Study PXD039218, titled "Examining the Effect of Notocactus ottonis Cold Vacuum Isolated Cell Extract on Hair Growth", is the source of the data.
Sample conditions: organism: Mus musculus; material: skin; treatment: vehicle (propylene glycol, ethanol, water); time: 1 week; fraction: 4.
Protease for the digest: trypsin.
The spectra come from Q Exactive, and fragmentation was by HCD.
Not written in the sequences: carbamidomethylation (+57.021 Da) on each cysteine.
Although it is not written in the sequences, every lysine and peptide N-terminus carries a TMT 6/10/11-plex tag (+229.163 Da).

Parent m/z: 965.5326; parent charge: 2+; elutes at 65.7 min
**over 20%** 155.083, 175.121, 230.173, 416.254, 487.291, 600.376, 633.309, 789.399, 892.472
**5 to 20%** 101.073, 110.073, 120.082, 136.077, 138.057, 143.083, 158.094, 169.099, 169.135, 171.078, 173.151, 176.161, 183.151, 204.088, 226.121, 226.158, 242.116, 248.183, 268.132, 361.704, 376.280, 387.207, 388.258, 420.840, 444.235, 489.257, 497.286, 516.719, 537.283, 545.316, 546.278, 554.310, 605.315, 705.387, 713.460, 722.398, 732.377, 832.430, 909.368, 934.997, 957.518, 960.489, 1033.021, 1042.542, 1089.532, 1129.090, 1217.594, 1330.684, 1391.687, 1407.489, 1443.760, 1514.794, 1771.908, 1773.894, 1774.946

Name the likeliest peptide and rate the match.
WALLQEQSQNTGVAR, probability 0.99

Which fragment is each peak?
  175.121 y1
  832.430 y8
  960.489 y9
  1089.532 y10
  1217.594 y11
  1330.684 y12
  1443.760 y13
  722.398 y13 2+
  1514.794 y14
  416.254 b1
  487.291 b2
  600.376 b3
  713.460 b4
  158.094 y1-NH3
  388.258 a1
  101.073 Imm-Q
  230.173 cleaved tag

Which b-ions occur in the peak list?
b1, b2, b3 and b4.

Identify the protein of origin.
Keratin, type II cytoskeletal 79 (Krt79, Q8VED5, Mus musculus), residues 171 to 185.